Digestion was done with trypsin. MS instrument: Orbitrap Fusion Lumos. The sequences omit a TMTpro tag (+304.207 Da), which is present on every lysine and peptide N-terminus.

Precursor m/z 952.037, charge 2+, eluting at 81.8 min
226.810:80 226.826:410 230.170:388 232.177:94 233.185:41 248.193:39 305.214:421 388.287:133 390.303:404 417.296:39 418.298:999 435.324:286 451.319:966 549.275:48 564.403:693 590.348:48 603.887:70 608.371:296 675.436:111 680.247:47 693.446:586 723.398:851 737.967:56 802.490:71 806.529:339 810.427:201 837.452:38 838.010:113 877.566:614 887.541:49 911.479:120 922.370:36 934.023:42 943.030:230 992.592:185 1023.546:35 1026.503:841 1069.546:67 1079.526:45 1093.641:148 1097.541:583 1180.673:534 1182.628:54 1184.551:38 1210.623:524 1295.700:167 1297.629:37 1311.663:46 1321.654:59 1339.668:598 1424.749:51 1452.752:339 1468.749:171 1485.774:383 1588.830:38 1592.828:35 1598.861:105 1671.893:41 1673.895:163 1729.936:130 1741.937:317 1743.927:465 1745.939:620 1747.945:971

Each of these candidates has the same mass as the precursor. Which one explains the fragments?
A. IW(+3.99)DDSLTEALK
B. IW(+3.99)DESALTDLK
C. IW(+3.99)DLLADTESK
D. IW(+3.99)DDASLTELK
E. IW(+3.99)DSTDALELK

Result: E, IW(+3.99)DSTDALELK. Matched fragment ions of the b and y series: 10 for A, 10 for B, 8 for C, 12 for D and 20 for E.

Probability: 90%
Fragment assignments: 305.214 cleaved tag, 390.303 a1, 418.298 b1, 451.319 y1, 564.403 y2, 608.371 b2, 675.436 y3-H2O, 693.446 y3, 723.398 b3, 806.529 y4, 810.427 b4, 877.566 y5, 911.479 b5, 943.030 prec-H2O++, 992.592 y6, 1026.503 b6, 1069.546 a7, 1079.526 b7-H2O, 1093.641 y7, 1097.541 b7, 1180.673 y8, 1182.628 a8, 1210.623 b8, 1295.700 y9, 1321.654 b9-H2O, 1339.668 b9, 1424.749 a10, 1452.752 b10, 1468.749 y10-NH3, 1485.774 y10